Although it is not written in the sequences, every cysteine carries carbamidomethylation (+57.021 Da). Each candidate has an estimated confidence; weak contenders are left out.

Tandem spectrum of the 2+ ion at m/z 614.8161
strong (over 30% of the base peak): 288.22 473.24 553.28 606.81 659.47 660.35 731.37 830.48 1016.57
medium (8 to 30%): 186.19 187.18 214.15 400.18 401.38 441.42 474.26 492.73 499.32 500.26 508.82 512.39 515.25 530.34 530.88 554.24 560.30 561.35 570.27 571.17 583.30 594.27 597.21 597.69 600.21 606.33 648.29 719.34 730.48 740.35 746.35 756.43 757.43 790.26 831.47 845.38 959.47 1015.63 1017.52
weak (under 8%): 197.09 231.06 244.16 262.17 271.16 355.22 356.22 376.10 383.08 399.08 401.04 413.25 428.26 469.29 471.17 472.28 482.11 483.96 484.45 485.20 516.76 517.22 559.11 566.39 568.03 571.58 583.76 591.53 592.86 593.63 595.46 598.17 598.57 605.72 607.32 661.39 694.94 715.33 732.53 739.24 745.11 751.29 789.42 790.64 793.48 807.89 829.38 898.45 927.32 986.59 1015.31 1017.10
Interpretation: NVGEVAWPAGTK
ID confidence: high, 99%
Theoretical neutral mass: 1227.6248 Da | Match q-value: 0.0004 | Organism: Prymnesium parvum | Observed mass: 1227.618 Da | Order not fixed by the main ion series: N1-V2, P8-K12
Assigned peaks: 186.19 a2, 197.09 b2-NH3, 214.15 b2, 271.16 b3, 288.22 y3-NH3, 383.08 b4-NH3, 400.18 b4, 401.04 b4 iso1, 473.24 y5, 499.32 b5, 553.28 b6-NH3, 554.24 b6-NH3 iso1, 570.27 b6, 659.47 y6, 730.48 y7, 756.43 b7, 829.38 y8, 1015.63 y10

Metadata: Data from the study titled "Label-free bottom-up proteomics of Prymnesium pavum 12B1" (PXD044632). Derived from Prymnesium parvum. Proteins were digested with trypsin. The measurements used Orbitrap Fusion as the mass spectrometer and CID for fragmentation. Low-resolution MS/MS; allow 0.5 m/z on fragment masses.